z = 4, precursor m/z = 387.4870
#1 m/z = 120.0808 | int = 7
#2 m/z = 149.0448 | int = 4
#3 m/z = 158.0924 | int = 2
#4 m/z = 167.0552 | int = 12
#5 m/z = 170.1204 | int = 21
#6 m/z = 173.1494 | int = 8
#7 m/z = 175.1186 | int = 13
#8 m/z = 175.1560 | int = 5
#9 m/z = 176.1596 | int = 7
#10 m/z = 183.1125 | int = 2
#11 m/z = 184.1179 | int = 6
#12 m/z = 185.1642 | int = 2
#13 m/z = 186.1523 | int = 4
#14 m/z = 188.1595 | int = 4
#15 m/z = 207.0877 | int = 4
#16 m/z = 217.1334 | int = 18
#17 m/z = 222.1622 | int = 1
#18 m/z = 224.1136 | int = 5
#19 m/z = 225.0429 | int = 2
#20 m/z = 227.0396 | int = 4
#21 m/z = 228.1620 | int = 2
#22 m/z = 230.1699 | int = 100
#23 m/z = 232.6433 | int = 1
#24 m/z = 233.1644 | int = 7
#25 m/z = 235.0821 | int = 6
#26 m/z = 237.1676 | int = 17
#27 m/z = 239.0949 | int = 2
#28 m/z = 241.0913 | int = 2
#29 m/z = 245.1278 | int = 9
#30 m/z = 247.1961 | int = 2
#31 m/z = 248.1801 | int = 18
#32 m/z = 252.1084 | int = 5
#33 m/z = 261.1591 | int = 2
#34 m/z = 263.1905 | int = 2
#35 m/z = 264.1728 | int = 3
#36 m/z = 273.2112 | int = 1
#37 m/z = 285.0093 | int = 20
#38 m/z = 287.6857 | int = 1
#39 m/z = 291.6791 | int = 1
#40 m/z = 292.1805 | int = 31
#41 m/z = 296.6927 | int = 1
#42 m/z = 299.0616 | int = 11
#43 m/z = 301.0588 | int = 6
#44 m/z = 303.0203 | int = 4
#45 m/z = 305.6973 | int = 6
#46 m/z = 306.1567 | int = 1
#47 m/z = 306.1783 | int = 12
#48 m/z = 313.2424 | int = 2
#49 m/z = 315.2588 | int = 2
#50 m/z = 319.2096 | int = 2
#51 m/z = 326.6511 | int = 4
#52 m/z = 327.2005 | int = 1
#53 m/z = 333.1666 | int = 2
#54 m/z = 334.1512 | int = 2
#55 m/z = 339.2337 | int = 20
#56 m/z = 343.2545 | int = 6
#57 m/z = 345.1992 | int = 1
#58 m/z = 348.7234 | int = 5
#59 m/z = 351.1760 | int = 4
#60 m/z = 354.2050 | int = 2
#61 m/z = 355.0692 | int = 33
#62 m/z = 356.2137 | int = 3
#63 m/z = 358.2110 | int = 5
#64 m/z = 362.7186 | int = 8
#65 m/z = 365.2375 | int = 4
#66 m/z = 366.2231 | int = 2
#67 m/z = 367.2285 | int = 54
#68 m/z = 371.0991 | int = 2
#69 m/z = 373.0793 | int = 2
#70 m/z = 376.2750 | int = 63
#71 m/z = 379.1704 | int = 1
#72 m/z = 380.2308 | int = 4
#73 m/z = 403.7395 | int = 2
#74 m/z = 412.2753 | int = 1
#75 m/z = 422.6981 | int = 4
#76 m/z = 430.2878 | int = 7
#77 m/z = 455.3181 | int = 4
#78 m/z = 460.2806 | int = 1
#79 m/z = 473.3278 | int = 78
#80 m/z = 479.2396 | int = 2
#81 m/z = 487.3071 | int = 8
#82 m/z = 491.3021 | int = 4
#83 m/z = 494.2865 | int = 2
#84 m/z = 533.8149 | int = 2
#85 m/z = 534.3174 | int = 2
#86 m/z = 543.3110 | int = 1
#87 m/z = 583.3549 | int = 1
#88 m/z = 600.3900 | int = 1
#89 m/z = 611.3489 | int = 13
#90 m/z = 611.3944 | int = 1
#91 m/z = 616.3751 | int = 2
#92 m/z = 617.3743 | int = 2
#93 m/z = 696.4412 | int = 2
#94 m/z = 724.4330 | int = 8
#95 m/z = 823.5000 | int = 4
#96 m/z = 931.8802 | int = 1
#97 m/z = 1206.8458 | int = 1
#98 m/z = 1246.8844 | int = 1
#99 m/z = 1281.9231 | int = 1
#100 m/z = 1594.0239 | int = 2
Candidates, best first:
1) (+229.16)-HPFIVNHPK(+229.16), 99%
Calculated mass: 1545.9186 Da | Mass error: +0.2 ppm | Matched intensity: 53% | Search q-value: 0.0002 | Protein's organism: Homo sapiens | Stretches of unproven order: none
Fragment ions:
mz,ion
120.08,imm. F
184.12,b1^2
230.17,cleaved tag
232.64,b2^2
237.17,y2^2
305.70,y3^2
306.18,b3^2
327.20,int. IVN
339.23,a1
351.18,int. VNH
354.21,y4-NH3^2
358.21,int. PFI
362.72,b4^2
367.23,b1
376.28,y1
403.74,y5-NH3^2
455.32,y2-H2O
460.28,y6-NH3^2
473.33,y2
533.81,y7-NH3^2
534.32,y7-NH3^2 iso1
583.35,a3
611.35,b3
696.44,a4
724.43,b4
823.50,b5

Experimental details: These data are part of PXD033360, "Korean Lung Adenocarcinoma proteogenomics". The biological material was derived from Homo sapiens. Recorded for this sample: material: lung tissue; clinical group: never-smoker lung adenocarcinoma without EGFR or ALK alteration; extract: tryptic peptides, high-pH reversed-phase fraction, global proteome; fraction: 21. The proteins were cleaved with trypsin. Instrument used: Q Exactive. Fragmentation used: HCD.